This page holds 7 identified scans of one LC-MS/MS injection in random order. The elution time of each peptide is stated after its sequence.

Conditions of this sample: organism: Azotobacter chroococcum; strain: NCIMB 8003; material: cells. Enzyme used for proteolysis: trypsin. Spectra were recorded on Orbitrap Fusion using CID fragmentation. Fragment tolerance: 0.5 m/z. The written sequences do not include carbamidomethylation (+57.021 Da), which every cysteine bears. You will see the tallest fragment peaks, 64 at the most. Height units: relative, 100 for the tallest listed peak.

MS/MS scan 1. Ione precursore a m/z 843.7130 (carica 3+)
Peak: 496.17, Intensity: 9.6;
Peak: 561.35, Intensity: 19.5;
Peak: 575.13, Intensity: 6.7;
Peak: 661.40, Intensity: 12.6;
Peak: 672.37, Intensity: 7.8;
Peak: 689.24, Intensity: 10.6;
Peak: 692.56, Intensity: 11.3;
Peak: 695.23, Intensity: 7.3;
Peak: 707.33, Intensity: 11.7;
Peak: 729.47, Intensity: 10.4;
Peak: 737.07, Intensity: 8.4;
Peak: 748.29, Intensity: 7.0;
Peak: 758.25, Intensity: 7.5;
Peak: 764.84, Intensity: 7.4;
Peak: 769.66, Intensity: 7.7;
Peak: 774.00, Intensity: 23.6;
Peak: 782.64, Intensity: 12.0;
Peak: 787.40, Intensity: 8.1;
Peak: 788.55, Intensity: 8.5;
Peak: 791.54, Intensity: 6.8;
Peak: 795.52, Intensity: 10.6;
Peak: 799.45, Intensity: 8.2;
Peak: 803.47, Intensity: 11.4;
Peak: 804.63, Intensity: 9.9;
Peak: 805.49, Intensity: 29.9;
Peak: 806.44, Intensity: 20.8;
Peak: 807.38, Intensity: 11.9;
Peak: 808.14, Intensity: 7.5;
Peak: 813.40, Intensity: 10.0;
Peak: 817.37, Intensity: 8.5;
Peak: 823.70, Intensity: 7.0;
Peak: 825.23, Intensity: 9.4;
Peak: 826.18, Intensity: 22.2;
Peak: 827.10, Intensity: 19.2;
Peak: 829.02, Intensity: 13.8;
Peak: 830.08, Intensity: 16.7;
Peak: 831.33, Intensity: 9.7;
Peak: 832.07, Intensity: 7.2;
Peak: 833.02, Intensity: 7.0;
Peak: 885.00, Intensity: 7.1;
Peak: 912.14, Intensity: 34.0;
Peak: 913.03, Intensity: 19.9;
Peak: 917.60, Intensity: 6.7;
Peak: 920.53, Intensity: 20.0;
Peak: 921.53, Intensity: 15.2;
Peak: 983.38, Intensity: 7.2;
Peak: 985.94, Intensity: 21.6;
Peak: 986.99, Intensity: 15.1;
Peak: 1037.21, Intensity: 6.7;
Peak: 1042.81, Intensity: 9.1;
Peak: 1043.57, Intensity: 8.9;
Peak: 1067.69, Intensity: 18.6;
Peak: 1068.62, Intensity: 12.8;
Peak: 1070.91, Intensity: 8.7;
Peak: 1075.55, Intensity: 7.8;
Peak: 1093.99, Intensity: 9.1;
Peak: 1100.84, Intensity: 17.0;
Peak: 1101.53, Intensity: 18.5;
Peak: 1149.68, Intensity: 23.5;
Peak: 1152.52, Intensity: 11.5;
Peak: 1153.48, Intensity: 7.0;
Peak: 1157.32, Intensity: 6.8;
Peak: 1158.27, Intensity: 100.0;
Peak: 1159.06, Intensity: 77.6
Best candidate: DVDDDFFEYGKMFDGSSIAGWK
Confidence: confident, 99%
Ion assignments: y6 661.40 | y13^2 692.56 | b6 707.33 | y14^2 774.00 | y8 805.49 | y16^2 912.14 | y9 920.53 | b8 983.38 | y10 1067.69 | y10 13C 1068.62 | y19^2 1100.84 | y20^2 1158.27
RT: 74.8 min

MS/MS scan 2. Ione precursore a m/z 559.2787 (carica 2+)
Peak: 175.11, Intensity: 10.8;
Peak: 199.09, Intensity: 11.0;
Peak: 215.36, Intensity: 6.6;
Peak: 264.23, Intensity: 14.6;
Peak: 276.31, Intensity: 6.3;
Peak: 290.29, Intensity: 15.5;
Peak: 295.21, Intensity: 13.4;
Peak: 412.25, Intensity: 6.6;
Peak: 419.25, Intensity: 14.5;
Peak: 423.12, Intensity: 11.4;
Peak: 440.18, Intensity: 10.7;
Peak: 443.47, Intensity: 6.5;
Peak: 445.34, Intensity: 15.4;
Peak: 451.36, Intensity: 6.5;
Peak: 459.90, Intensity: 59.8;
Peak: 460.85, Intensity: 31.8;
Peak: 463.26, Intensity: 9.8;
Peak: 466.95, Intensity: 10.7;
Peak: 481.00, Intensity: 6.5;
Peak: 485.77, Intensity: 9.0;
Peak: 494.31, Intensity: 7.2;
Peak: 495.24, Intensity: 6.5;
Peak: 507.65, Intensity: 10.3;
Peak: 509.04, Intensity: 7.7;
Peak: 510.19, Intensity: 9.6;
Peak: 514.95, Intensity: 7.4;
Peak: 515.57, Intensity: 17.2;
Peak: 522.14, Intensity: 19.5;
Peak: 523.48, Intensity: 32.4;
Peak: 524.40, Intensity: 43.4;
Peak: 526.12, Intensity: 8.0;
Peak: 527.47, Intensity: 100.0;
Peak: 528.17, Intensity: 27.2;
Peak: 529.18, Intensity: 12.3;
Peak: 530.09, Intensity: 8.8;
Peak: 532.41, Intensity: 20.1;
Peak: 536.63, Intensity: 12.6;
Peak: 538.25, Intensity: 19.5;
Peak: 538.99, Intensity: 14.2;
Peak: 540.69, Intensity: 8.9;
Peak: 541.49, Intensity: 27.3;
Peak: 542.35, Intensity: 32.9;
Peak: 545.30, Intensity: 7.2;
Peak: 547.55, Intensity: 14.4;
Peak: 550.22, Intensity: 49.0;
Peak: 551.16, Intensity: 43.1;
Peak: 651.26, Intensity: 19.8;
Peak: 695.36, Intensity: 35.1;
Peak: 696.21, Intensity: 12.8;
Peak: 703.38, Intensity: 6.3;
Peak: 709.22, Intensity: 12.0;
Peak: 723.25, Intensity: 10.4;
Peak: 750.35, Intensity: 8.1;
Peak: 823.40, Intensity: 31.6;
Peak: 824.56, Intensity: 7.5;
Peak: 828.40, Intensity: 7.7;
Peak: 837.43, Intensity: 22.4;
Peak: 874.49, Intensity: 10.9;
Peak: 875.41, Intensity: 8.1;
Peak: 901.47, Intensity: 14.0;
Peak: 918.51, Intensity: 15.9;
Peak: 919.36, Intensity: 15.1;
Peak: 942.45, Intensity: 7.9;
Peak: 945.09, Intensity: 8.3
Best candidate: FM(+15.99)KYLEDR
Confidence: confident, 99%
Ion assignments: y1 175.11 | y2 290.29 | b2 295.21 | y6^2 412.25 | y3 419.25 | b3 423.12 | y7^2 485.77 | y4 532.41 | prec-18^2 550.22 | y5 695.36 | y5 13C 696.21 | y6 823.40 | y6 13C 824.56 | b6 828.40
RT: 29.5 min

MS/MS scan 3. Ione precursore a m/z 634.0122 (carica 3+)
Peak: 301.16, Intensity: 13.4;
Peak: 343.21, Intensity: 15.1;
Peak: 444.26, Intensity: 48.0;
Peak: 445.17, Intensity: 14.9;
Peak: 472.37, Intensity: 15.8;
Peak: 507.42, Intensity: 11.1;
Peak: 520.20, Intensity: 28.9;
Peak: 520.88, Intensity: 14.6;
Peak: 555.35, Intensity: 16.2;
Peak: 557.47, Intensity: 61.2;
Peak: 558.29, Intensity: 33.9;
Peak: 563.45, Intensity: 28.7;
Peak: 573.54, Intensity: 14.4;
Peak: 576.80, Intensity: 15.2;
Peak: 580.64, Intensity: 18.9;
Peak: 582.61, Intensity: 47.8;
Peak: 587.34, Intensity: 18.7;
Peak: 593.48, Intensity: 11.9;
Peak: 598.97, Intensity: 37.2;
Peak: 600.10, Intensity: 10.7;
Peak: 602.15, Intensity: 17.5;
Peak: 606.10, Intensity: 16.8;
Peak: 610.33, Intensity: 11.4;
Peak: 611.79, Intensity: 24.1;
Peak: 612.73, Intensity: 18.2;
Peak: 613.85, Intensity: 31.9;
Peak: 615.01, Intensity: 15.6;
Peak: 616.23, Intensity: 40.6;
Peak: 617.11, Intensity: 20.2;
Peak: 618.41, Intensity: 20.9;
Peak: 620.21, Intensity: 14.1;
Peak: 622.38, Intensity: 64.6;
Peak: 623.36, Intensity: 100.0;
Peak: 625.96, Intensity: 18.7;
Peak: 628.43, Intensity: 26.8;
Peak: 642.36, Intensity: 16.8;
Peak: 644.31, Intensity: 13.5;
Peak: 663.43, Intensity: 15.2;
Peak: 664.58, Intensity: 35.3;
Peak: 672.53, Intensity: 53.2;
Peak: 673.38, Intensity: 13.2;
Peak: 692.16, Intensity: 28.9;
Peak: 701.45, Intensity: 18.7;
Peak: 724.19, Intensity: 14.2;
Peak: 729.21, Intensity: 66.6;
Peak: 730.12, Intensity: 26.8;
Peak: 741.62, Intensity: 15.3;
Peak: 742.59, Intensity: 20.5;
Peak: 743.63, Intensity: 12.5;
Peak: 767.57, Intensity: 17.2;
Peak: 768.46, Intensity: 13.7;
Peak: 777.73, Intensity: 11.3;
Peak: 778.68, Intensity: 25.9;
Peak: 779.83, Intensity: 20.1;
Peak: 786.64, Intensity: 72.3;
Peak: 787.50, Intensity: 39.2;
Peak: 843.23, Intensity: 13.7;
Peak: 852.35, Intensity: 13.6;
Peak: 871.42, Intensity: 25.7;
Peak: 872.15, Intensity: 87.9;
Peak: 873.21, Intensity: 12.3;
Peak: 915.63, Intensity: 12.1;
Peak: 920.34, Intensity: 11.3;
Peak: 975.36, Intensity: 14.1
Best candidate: ASGLDEAMLDRLALTPAR
Confidence: confident, 99%
Ion assignments: y3 343.21 | y4 or b5 444.26 | y5 557.47 | y10^2 563.45 | b11^2 580.64 | y6 628.43 | b7 644.31 | y12^2 664.58 | b13^2 672.53 | y13^2 or b14^2 729.21 | y7 741.62 | y14^2 786.64 | y15^2 843.23 | y16^2 871.42
RT: 65.7 min

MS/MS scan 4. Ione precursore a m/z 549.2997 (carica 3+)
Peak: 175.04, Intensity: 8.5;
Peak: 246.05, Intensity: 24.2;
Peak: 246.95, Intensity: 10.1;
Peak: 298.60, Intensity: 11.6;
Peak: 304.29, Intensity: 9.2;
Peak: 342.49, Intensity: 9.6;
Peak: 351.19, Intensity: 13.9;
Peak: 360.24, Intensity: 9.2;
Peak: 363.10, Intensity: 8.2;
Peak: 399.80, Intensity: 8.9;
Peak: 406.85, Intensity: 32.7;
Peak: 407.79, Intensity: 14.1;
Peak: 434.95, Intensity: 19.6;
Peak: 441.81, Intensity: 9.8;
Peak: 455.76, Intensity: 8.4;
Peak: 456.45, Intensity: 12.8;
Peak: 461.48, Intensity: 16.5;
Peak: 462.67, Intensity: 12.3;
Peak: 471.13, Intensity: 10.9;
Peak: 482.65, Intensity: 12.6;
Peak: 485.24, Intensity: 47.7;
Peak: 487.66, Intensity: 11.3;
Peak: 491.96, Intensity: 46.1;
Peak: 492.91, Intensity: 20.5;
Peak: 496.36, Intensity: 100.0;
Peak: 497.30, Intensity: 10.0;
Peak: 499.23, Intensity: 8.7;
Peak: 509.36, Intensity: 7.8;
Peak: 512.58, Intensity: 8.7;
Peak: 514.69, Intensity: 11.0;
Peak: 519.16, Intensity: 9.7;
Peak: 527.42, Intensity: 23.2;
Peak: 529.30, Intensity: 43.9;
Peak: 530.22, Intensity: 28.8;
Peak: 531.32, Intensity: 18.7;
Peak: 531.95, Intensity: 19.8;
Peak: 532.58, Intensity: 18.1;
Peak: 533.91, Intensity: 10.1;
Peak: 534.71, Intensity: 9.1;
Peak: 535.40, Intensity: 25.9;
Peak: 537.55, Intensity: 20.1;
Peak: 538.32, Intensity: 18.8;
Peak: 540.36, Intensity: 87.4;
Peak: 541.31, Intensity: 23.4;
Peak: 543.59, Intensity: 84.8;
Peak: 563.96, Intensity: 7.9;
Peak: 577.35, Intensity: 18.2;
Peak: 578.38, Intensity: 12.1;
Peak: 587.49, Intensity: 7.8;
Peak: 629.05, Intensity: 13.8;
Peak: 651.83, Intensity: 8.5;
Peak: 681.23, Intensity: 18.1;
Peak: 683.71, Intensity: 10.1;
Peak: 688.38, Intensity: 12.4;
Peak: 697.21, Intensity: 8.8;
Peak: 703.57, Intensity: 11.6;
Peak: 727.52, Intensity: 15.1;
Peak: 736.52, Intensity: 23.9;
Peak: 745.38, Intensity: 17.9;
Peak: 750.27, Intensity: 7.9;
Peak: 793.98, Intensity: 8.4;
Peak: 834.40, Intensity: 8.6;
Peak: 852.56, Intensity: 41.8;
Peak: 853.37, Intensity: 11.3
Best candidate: REGRPSEKETLTSR
Confidence: confident, 99%
Ion assignments: y1 175.04 | y3 363.10 | b7^2 406.85 | b4 499.23 | b9^2 535.40 | prec-18^3 543.59 | y5 577.35 | y6-18 688.38 | b13^2 or y13-18^2 736.52 | y13^2 745.38 | y7 834.40
RT: 18.5 min

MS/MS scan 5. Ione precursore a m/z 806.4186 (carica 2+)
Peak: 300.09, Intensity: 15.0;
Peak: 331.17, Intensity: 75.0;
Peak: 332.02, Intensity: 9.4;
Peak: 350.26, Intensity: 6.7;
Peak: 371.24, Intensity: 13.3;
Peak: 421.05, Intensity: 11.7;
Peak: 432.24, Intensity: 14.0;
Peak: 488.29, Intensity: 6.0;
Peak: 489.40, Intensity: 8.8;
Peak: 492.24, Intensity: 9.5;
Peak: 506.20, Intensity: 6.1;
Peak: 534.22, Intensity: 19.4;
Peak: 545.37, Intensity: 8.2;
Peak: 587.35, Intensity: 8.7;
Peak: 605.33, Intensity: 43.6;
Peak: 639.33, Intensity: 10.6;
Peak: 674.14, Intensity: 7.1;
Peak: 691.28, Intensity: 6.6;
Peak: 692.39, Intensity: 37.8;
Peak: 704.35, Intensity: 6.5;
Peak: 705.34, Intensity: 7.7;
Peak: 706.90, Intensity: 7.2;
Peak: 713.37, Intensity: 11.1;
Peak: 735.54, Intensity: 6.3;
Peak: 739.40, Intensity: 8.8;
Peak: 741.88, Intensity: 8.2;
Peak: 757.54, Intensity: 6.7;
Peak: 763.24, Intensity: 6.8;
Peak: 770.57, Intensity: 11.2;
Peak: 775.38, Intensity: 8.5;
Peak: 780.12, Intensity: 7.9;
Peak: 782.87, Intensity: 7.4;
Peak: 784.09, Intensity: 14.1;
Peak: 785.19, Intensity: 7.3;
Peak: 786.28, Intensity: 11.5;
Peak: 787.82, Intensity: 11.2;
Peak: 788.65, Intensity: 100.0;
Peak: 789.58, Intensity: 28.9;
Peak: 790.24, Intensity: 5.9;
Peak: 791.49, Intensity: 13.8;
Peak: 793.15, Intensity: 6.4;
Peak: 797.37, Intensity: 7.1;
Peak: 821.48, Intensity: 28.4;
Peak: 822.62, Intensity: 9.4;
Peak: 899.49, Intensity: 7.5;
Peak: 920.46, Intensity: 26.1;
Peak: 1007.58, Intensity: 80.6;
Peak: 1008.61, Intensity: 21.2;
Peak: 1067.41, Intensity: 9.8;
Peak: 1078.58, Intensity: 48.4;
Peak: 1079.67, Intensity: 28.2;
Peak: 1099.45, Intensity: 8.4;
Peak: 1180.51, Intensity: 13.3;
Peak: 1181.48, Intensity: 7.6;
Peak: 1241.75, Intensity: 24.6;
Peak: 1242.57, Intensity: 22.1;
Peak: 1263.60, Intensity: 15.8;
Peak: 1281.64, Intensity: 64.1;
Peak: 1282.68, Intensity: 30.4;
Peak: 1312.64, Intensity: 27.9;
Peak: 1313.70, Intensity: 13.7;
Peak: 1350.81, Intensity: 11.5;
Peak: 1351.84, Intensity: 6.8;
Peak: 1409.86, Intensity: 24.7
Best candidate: DAIAYAWEFLTSPK
Confidence: confident, 99%
Ion assignments: b3 300.09 | y3 331.17 | b4 371.24 | y4 432.24 | a5 506.20 | b5 534.22 | y5 545.37 | b6-18 587.35 | b6 605.33 | y6 692.39 | y12-18^2 704.35 | y12^2 713.37 | b7 791.49 | prec-18^2 797.37 | y7 821.48 | y7 13C 822.62 | b8 920.46 | y8 1007.58 | y8 13C 1008.61 | b9 1067.41 | y9 1078.58 | y9 13C 1079.67 | b10 1180.51 | b10 13C 1181.48 | y10 1241.75 | y10 13C 1242.57 | b11-18 1263.60 | b11 1281.64 | b11 13C 1282.68 | y11 1312.64 | y11 13C 1313.70
RT: 75.6 min

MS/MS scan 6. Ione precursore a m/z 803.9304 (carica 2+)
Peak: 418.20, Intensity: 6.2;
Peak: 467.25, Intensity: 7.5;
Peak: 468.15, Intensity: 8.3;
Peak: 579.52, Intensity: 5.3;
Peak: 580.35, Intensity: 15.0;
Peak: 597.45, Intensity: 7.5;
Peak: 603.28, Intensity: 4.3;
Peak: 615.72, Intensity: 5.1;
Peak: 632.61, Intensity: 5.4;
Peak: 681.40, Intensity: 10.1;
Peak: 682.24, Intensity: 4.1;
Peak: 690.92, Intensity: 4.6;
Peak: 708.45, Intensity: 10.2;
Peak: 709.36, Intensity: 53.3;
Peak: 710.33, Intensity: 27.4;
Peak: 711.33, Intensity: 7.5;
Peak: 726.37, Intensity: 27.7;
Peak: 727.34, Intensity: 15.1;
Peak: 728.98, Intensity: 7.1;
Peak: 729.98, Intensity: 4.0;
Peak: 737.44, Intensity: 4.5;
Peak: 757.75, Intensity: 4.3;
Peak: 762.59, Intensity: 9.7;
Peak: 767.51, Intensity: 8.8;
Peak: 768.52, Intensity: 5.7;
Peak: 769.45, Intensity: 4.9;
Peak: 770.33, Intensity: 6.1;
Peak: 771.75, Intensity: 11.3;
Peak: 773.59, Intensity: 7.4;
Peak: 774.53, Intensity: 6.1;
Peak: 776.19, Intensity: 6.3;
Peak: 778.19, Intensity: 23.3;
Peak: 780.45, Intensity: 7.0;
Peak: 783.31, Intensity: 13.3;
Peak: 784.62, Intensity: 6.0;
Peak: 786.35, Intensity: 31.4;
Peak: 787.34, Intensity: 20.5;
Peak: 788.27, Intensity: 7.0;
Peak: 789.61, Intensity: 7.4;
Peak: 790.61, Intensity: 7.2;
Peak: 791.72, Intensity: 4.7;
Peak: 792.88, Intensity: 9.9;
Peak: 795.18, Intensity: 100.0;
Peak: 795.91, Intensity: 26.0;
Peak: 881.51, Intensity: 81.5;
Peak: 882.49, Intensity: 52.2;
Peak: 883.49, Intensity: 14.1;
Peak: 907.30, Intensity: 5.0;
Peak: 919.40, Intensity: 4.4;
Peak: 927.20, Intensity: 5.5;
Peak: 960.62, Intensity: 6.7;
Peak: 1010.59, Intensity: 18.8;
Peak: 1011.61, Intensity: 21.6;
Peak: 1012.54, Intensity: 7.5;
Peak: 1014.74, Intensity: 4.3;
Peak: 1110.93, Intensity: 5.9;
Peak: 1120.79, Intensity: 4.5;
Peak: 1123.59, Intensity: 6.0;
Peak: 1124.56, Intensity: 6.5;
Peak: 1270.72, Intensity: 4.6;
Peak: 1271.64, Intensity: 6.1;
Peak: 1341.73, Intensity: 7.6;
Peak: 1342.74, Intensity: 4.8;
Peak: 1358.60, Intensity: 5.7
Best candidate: QHAFLEPPGLVADGR
Confidence: confident, 99%
Ion assignments: y4 418.20 | b4-17 467.25 | b5-17 580.35 | b5 597.45 | b6-18 708.45 | b6-17 709.36 | b6-17 13C 710.33 | b6 726.37 | b6 13C 727.34 | y8-17 767.51 | y8 784.62 | prec-18^2 795.18 | prec-17^2 795.91 | y9 881.51 | y9 13C 882.49 | b9-17 960.62 | y10 1010.59 | y11 1123.59 | y12 1270.72 | y13 1341.73 | y13 13C 1342.74 | b13-17 1358.60
RT: 52.1 min

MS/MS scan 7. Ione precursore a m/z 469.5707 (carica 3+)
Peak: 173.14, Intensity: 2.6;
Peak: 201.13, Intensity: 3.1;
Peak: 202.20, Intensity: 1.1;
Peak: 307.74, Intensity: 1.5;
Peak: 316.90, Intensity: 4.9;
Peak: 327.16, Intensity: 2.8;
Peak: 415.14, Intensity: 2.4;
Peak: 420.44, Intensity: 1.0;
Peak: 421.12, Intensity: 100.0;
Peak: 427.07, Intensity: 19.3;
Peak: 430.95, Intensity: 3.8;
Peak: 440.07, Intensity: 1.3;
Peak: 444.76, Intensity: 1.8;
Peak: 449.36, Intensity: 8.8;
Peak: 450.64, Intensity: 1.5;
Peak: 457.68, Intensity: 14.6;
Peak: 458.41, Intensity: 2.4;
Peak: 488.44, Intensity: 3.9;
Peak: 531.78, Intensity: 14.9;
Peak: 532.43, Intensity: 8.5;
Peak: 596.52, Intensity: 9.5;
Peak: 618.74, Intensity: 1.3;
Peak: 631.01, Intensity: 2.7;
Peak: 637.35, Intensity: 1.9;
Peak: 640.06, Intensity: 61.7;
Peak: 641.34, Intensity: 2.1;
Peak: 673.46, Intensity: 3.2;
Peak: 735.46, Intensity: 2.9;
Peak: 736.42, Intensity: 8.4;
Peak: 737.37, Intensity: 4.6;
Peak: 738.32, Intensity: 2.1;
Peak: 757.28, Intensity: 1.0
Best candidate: GASESDLDESLKR
Confidence: confident, 99%
Ion assignments: y5^2 316.90 | b4-18 327.16 | y11-18^3 421.12 | y11^3 427.07 | y7^2 430.95 | y8^2 488.44 | y9^2 531.78 | y10^2 596.52 | y11-18^2 631.01 | y11^2 640.06
RT: 31.9 min